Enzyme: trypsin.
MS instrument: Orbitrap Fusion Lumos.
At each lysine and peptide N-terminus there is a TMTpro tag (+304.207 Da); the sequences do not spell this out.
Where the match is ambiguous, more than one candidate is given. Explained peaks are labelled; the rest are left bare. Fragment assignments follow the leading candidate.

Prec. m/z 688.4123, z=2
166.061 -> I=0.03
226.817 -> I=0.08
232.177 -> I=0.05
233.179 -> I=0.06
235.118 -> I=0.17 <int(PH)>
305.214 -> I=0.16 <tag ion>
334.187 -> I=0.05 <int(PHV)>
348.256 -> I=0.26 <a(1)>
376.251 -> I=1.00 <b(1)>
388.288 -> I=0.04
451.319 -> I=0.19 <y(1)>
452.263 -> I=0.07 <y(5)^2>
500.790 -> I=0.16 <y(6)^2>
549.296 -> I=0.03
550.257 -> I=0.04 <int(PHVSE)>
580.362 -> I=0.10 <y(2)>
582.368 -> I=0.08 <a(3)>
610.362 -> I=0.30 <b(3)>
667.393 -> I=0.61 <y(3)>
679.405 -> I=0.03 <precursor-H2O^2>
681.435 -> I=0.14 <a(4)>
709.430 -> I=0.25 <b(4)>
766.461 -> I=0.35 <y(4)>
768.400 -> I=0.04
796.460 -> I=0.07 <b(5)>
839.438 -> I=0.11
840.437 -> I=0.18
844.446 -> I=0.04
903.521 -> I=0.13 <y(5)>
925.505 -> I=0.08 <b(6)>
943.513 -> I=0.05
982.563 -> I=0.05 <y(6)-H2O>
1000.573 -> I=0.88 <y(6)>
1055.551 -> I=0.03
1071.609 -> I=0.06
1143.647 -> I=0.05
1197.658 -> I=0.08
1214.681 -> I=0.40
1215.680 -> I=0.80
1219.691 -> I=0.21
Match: APHVSEK, 99%
Chemical formula: C49[13C]14H104N12[15N]4O17 | Intensity explained: 69% | Cleavages seen: 6 of 6 | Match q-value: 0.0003